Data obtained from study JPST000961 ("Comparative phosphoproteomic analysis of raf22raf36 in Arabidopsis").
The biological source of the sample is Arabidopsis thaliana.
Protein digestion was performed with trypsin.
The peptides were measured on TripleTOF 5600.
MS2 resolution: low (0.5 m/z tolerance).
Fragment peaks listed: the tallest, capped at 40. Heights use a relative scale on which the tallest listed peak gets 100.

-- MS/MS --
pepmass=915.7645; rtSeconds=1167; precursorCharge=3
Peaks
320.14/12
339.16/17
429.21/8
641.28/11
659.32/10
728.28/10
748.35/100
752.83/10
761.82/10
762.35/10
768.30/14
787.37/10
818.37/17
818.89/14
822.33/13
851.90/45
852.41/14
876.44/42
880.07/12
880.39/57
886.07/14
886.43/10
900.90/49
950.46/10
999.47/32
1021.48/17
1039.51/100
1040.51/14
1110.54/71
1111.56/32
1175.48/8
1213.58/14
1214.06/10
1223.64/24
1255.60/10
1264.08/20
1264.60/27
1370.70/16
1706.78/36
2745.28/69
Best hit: unidentified